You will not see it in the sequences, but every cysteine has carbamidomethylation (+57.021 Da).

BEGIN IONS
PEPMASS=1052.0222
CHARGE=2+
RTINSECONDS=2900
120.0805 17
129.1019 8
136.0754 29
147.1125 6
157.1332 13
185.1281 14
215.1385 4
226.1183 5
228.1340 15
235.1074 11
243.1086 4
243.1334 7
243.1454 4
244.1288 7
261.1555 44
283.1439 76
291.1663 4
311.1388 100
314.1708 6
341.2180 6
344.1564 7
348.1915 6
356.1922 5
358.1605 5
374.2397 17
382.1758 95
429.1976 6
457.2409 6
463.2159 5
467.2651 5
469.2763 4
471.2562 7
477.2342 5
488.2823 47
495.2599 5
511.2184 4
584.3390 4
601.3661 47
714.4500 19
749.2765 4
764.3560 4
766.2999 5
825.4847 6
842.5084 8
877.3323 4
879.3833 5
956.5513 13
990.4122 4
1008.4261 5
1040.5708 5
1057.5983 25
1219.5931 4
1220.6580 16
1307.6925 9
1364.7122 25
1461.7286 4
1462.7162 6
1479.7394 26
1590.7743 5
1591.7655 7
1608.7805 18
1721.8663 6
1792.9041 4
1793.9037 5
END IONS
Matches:
#1 FYALEDGSYTNQILNINK (prob. 99%)
Mods: none; Elemental formula: C95H143N23O31; Theoretical neutral mass: 2102.0320 Da; Precursor error: -1.0 ppm; Cleavages seen: 16 of 17; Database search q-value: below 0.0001; Neutral mass: 2102.030 Da; Residues whose order the peaks leave open: F1-Y2
Peak labels: 311.1388 = b2, 382.1758 = b3, 283.1439 = a2, 488.2823 = y4, 601.3661 = y5, 261.1555 = y2, 136.0754 = imm(Y), 1479.7394 = y13, 1364.7122 = y12, 1057.5983 = y9, 714.4500 = y6, 1608.7805 = y14, 120.0805 = imm(F), 374.2397 = y3, 1220.6580 = y10, 228.1340 = int LN, 185.1281 = int AL, 157.1332 = int AL-CO, 956.5513 = y8, 235.1074 = int YA, 1307.6925 = y11, 129.1019 = y1-H2O, 842.5084 = y7, 471.2562 = y4-NH3, 243.1334 = int LE, 1591.7655 = y14-NH3, 244.1288 = y2-NH3, 344.1564 = int TNQ, 348.1915 = int YAL, 1721.8663 = y15, 429.1976 = int ALED, 147.1125 = y1, 825.4847 = y7-NH3, 314.1708 = int ALE, 341.2180 = int ILN, 1462.7162 = y13-NH3, 457.2409 = int TNQI, 495.2599 = b4, 356.1922 = int NQI, 477.2342 = int YALE, 1040.5708 = y9-NH3, 358.1605 = int LED, 1590.7743 = y14-H2O, 1793.9037 = y16+i, 467.2651 = a4, 469.2763 = int NQIL, 1461.7286 = y13-H2O, 243.1086 = int NQ, 243.1454 = y2-H2O, 584.3390 = y5-NH3, 215.1385 = int LE-CO, 1792.9041 = y16

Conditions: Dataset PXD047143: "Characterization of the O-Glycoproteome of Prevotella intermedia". Material from Prevotella intermedia ATCC 25611 = DSM 20706 was analysed. Conditions of this sample: strain: ATCC 25611. enzyme=trypsin. Instrument = Orbitrap Fusion Lumos.